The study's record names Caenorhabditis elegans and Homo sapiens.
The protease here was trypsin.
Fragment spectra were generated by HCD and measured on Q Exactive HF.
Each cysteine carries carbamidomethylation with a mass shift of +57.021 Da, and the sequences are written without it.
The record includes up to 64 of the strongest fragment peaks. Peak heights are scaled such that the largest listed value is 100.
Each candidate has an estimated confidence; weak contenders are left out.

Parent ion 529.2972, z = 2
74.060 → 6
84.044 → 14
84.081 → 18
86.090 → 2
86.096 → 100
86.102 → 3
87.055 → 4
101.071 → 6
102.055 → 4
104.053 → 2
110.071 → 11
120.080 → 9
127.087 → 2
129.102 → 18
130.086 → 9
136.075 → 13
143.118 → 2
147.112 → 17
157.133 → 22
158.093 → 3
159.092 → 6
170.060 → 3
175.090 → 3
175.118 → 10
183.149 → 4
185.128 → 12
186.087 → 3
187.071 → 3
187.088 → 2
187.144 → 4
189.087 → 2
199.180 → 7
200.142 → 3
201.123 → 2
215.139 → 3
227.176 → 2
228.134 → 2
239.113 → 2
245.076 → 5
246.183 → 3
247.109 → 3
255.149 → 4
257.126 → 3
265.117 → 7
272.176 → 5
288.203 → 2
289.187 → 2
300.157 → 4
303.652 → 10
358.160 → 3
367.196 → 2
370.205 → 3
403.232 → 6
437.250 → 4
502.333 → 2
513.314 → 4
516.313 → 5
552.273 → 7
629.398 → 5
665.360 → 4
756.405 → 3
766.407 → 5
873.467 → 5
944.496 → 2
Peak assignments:
84.044 → imm. E-H2O
84.081 → imm. K-NH3
86.096 → imm. L/I
87.055 → imm. N
102.055 → imm. E
129.102 → y1-H2O+
130.086 → y1-NH3+
147.112 → y1+
157.133 → a2+
158.093 → int NA-CO
185.128 → b2+
186.087 → int NA
187.071 → int AD
199.180 → int LI-CO
201.123 → y2-NH3+
227.176 → int LI
228.134 → int IN
245.076 → int DE
257.126 → int NAA
289.187 → y3+
300.157 → b3+
358.160 → int DEL
403.232 → y4+
516.313 → y5+
629.398 → y6+
873.467 → y8+
944.496 → y9+
Proposed sequence: LADELINAAK, 0.99
Chemical formula: C46H80N12O16
Monoisotopic mass: 1056.5815 Da
Explained intensity: 63%
Backbone bonds with an ion: 8 of 9
Measured neutral mass: 1056.580 Da
Specificity: one end was not made by the enzyme